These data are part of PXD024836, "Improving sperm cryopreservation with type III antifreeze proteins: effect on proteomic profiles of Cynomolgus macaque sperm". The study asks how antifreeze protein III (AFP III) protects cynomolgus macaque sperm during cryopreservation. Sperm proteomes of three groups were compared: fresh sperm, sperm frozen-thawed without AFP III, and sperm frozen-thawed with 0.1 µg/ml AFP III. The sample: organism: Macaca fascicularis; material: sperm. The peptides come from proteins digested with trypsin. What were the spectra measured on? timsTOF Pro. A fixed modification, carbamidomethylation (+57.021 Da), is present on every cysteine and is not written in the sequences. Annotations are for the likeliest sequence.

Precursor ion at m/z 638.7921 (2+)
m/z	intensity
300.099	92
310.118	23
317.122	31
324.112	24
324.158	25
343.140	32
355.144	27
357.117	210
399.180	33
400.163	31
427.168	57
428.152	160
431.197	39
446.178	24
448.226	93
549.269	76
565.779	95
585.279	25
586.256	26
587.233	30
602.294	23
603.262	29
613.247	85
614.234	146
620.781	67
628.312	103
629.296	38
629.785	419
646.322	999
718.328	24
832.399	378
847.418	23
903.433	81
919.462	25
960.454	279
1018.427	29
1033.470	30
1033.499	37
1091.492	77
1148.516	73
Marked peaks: 448.226 y3 +WSR, 549.269 y4 +T, 646.322 y5 +P, 832.399 y6 +W, 903.433 y7 +A, 960.454 y8 +G, 1091.492 y9 +M, 1148.516 y10 +G, 317.122 b3 +QGM, 431.197 y3-NH3, 628.312 y5-H2O, 629.296 y5-NH3, 300.099 b3-NH3, 357.117 b4-NH3, 427.168 b5-H2O, 428.152 b5-NH3, 613.247 b6-H2O, 614.234 b6-NH3, 629.785 precursor-H2O^2+, 446.178 int MGAW
Peptide: QGMGAWPTWSR
Est. probability: 0.99
Close rivals: none
PTMs: none
Chemical formula: C57H81N17O15S
Calculated mass: 1275.5819 Da
Bonds covered: 8 of 10
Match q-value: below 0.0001
Precursor neutral mass: 1275.570 Da